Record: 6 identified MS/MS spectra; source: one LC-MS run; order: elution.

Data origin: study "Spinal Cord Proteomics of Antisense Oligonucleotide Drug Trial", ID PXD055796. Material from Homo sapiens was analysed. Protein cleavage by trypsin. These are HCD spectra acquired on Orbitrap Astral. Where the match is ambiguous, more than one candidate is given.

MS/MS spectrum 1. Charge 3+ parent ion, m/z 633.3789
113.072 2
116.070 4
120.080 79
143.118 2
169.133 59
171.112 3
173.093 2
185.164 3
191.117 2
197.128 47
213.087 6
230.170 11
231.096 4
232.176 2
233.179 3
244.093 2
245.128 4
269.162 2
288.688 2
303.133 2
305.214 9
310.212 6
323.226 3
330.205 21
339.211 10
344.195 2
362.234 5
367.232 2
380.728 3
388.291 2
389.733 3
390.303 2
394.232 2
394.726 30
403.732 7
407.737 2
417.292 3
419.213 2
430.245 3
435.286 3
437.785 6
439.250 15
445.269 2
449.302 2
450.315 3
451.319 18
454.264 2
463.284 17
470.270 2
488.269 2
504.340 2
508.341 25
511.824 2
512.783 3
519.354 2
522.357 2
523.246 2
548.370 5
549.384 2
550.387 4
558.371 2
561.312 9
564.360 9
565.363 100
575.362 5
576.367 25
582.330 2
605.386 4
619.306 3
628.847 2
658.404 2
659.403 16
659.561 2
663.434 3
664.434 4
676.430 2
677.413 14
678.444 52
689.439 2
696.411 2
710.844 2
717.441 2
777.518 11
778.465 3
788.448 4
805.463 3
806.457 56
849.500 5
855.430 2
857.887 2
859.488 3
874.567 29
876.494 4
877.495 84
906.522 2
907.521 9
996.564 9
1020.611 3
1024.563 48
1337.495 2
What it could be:
#1 [TMTpro]-GTLTEAFPVLGGK[TMTpro] [99%]
Annotated peaks: 451.319 is y1 +K[TMTpro] | 508.341 is y2 +G | 565.363 is y3 +G | 678.444 is y4 +L | 777.518 is y5 +V | 874.567 is y6 +P | 437.785 is y6++ | 362.234 is b1 +[TMTpro]-G | 463.284 is b2 +T | 576.367 is b3 +L | 677.413 is b4 +T | 806.457 is b5 +E | 877.495 is b6 +A | 1024.563 is b7 +F | 445.269 is b2-H2O | 659.403 is b4-H2O | 788.448 is b5-H2O | 859.488 is b6-H2O | 435.286 is a2 | 548.370 is a3 | 778.465 is a5 | 849.500 is a6 | 996.564 is a7 | 143.118 is LG-CO internal | 169.133 is PV-CO internal | 171.112 is LG internal | 197.128 is PV internal | 213.087 is TE-H2O internal | 231.096 is TE internal | 245.128 is FP internal | 310.212 is PVL internal | 344.195 is FPV internal | 367.232 is PVLG internal | 120.080 is immonium F | 305.214 is whole tag

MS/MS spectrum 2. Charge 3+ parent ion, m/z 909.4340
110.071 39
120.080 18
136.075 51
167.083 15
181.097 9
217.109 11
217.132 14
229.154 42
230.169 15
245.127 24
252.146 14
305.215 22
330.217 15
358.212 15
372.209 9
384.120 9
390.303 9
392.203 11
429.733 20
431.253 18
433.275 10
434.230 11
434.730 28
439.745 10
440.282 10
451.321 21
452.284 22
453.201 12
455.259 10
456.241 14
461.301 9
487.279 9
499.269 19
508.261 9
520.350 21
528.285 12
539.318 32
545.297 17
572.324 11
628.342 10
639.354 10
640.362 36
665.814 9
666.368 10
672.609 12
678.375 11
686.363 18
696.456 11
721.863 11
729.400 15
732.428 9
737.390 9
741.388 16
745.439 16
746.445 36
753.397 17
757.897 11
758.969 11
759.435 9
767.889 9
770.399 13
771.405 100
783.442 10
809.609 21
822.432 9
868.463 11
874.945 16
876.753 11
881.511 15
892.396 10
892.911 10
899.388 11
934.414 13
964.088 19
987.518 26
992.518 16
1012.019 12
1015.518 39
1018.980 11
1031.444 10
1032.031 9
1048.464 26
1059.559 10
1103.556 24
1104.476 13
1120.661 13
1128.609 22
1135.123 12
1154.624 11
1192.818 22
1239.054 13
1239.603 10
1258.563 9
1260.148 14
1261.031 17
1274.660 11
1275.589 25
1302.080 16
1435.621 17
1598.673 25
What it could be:
#1 [TMTpro]-FSTMPFIYC[Carbamidomethyl]NINEVC[Carbamidomethyl]HYAR [99%]
Annotated peaks: 934.414 is y7 | 1048.464 is y8 +N | 1275.589 is y10 +NI | 1435.621 is y11 +C[Carbamidomethyl] | 1598.673 is y12 +Y | 452.284 is b1 +[TMTpro]-F | 539.318 is b2 +S | 640.362 is b3 +T | 771.405 is b4 +M | 868.463 is b5 +P | 1015.518 is b6 +F | 1128.609 is b7 +I | 1031.444 is y8-NH3 | 1258.563 is y10-NH3 | 753.397 is b4-H2O | 358.212 is PFI internal | 110.071 is immonium H | 120.080 is immonium F | 136.075 is immonium Y | 305.215 is whole tag

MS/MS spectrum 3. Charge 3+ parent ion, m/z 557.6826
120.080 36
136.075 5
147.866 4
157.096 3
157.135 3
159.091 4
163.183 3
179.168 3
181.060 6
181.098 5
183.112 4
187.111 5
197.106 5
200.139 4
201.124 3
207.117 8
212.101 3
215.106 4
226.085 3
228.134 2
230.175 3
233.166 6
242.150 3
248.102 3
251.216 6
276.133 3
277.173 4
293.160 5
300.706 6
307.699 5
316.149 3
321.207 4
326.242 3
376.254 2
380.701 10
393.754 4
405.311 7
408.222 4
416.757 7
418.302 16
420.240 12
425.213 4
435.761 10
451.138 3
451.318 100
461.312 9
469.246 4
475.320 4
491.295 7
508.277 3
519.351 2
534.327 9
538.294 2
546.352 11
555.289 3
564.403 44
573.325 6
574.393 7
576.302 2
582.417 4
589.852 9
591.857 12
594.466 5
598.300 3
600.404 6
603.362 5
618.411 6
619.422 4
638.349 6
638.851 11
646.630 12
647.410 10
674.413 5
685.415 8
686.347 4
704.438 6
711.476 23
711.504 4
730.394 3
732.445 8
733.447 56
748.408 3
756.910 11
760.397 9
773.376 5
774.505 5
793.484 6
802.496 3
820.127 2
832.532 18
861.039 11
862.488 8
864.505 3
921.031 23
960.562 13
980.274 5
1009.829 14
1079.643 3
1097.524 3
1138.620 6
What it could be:
#1 [TMTpro]-LTVDVQFLK[TMTpro] [99%]
Annotated peaks: 451.318 is y1 +K[TMTpro] | 564.403 is y2 +L | 711.476 is y3 +F | 418.302 is b1 +[TMTpro]-L | 519.351 is b2 +T | 618.411 is b3 +V | 733.447 is b4 +D | 960.562 is b6 +VQ | 600.404 is b3-H2O | 316.149 is TVD internal | 120.080 is immonium F

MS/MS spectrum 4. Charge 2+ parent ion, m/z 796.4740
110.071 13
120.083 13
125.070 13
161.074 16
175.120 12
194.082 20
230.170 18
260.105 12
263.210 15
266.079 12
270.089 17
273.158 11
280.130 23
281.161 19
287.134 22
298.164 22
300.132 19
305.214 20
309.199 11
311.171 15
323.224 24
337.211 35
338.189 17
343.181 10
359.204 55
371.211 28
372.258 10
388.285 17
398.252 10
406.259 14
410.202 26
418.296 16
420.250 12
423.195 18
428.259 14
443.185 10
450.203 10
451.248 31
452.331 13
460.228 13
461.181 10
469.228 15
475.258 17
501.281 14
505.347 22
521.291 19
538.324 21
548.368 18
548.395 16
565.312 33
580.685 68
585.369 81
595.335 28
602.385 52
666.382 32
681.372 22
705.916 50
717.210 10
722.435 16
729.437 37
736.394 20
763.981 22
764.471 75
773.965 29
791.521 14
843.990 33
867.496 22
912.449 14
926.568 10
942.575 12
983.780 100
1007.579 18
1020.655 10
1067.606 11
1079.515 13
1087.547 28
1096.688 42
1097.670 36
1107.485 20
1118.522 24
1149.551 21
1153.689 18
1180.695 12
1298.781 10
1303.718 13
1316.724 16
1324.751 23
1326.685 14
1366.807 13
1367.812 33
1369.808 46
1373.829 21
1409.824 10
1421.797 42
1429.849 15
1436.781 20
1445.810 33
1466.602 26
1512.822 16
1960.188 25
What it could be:
#1 [TMTpro]-TM[Oxidation]LLLDILPSR [90%]
Annotated peaks: 175.120 is y1 +R | 359.204 is y3 +PS | 585.369 is y5 +IL | 926.568 is y8 +LLD | 406.259 is b1 +[TMTpro]-T | 666.382 is b3 +M[Oxidation]L | 1007.579 is b6 +LLD | 602.385 is b3-CH4SO | 764.471 is prec-CH4SO++ | 305.214 is whole tag

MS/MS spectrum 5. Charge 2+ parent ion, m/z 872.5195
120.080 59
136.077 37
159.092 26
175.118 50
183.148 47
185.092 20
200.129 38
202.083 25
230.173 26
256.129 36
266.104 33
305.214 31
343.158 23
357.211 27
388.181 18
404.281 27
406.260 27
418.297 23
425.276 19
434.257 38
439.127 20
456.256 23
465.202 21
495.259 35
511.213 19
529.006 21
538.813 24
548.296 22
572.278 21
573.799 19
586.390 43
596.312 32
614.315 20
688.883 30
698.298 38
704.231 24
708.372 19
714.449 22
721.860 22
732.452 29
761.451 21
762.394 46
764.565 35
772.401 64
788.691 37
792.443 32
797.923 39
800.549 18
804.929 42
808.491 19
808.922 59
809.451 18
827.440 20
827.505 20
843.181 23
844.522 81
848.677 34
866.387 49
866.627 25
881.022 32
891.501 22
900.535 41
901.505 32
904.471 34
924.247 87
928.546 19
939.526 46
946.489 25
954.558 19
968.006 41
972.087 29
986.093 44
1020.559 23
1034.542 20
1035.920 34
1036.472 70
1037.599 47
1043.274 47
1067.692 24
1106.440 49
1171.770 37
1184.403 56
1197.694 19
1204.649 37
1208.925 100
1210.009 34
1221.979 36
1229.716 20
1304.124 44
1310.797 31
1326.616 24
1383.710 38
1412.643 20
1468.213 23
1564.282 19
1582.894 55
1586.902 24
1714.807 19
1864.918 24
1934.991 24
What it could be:
#1 [TMTpro]-ELSPLWLLAELR [90%]
Annotated peaks: 175.118 is y1 +R | 714.449 is y6 | 900.535 is y7 +W | 1197.694 is y10 +SPL | 1310.797 is y11 +L | 434.257 is b1 +[TMTpro]-E | 844.522 is b5 | 406.260 is a1 | 159.092 is immonium W | 305.214 is whole tag

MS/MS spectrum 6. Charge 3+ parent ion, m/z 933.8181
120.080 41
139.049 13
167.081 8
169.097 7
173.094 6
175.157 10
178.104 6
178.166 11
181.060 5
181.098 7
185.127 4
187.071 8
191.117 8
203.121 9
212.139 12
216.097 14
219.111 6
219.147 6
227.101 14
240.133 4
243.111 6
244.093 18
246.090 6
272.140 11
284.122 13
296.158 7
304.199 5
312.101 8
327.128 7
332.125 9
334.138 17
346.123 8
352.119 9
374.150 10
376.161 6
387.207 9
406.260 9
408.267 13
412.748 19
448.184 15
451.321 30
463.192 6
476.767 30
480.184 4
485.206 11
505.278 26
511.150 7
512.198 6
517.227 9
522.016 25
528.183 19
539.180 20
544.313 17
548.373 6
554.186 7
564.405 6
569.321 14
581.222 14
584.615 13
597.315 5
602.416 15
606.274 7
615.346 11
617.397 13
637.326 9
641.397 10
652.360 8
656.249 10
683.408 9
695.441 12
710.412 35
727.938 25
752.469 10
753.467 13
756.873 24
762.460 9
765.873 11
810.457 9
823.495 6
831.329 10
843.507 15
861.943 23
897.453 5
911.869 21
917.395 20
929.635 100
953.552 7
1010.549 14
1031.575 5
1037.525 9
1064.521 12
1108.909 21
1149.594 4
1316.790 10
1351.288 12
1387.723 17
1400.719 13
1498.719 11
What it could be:
#1 [TMTpro]-EYIIEGFENMPAAFMGMLK[TMTpro] [90%]
Annotated peaks: 451.321 is y1 +K[TMTpro] | 564.405 is y2 +L | 695.441 is y3 +M | 752.469 is y4 +G | 1400.719 is y10 | 597.315 is b2 +[TMTpro]-EY | 710.412 is b3 +I | 823.495 is b4 +I | 406.260 is a1 | 569.321 is a2 | 120.080 is immonium F